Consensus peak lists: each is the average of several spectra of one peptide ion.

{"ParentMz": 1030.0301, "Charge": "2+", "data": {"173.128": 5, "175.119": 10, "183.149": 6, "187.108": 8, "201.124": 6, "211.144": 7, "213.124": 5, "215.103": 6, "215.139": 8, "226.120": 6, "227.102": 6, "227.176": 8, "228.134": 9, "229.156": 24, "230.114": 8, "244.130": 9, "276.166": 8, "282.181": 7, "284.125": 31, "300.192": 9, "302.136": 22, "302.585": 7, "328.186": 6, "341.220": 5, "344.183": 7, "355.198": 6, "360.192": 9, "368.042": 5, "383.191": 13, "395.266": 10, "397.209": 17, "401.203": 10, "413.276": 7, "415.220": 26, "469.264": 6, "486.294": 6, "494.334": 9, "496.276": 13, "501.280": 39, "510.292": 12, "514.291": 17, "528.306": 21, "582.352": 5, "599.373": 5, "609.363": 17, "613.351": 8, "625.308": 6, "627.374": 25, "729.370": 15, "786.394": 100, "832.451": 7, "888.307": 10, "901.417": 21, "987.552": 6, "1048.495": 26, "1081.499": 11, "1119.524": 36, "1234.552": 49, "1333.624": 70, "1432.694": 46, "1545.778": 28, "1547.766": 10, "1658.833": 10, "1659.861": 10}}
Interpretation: VDSVLLVVDAFDGPMPQTR
Posterior probability: 99%
Modifications: none | Taxon: Escherichia coli
Fragment assignments: y1 175.119; a2 187.108; b2 215.103; int(PQ) 226.120; int(LL) 227.176; int(QT) 230.114; y2 276.166; int(SVL-H2O) 282.181; b3-H2O 284.125; int(SVL) 300.192; b3 302.136; b4-H2O 383.191; b4 401.203; int(SVLL) 413.276; int(DSVL) 415.220; a5 486.294; b5-H2O 496.276; y4 501.280; b5 514.291; a6 599.373; b6-H2O 609.363; b6 627.374; y6 729.370; y7 786.394; y8 901.417; y9 1048.495; y10 1119.524; y11 1234.552; y12 1333.624; y13 1432.694; y14 1545.778

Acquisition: Sample from Escherichia coli. The peptide ions were fragmented by HCD.